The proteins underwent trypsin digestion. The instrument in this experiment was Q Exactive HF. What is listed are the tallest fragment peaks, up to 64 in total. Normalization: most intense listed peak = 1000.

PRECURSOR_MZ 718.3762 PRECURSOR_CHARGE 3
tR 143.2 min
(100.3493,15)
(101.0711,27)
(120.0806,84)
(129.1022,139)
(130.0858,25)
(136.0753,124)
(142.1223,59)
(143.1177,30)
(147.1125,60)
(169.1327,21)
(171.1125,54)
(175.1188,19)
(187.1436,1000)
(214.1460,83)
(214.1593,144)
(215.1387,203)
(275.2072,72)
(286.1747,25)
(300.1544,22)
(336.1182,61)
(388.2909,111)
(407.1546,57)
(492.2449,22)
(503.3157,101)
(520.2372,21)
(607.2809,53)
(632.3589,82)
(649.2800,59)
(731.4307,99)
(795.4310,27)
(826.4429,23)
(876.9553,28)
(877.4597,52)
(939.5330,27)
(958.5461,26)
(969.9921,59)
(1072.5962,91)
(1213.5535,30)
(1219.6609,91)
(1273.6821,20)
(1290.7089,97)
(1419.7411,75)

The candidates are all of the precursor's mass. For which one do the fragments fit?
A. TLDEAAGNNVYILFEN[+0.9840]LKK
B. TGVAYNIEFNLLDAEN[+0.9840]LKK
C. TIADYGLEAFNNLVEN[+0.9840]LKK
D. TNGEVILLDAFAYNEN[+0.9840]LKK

Result: C, TIADYGLEAFNNLVEN[+0.9840]LKK. For the b and y ions, the match counts are 7 for A, 6 for B, 16 for C and 5 for D.

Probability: 0.99
Matched peaks: 147.1125 [y1] | 275.2072 [y2] | 388.2909 [y3] | 503.3157 [y4] | 632.3589 [y5] | 731.4307 [y6] | 958.5461 [y8] | 1072.5962 [y9] | 1219.6609 [y10] | 1290.7089 [y11] | 1419.7411 [y12] | 795.4310 [y14^2+] | 876.9553 [y15^2+] | 969.9921 [y17^2+] | 215.1387 [b2] | 286.1747 [b3] | 129.1022 [y1-H2O] | 130.0858 [y1-NH3] | 1273.6821 [y11-NH3] | 187.1436 [a2] | 143.1177 [internal GL-CO] | 171.1125 [internal GL] | 300.1544 [internal IAD] | 336.1182 [internal DYG] | 407.1546 [internal ADYG] | 120.0806 [immonium F] | 136.0753 [immonium Y] | 877.4597 [y15^2+ 13C]